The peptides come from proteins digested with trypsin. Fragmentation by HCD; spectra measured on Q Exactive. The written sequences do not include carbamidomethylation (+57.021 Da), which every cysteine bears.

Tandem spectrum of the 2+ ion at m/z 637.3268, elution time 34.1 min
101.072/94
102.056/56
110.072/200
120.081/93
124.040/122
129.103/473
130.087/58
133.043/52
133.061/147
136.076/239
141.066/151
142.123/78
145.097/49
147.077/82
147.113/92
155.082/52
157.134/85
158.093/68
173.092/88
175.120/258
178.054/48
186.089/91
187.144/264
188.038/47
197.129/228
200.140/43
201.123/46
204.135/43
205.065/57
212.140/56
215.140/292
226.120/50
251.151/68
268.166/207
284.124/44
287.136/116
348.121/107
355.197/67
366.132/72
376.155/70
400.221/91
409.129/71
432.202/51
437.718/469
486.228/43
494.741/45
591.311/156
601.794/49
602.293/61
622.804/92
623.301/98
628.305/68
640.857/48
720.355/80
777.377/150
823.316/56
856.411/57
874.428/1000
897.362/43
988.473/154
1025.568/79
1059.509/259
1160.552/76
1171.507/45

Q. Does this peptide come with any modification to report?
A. Modifications to report: none.

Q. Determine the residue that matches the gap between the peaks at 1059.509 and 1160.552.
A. A residue mass of 101.048, that of threonine (T), matches the observed gap of 101.043.

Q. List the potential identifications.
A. ITANPGESTLDR
Chance of being right: 0.99

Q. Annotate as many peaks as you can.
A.
mz,ion
102.06,Imm-E
145.10,int TA-CO
155.08,int PG
158.09,y(1)-NH3
173.09,int TA
175.12,y(1)
186.09,int AN
187.14,a(2)
197.13,b(2)-H2O
215.14,b(2)
268.17,b(3)-H2O
284.12,int PGE
287.14,int TAN
400.22,b(4)
437.72,y(8)(2+)
486.23,y(9)-NH3(2+)
494.74,y(9)(2+)
591.31,y(5)
720.36,y(6)
777.38,y(7)
856.41,y(8)-H2O
874.43,y(8)
988.47,y(9)
1059.51,y(10)
1160.55,y(11)

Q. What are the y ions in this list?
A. y1, y5, y6, y7, y8, y9, y10 and y11.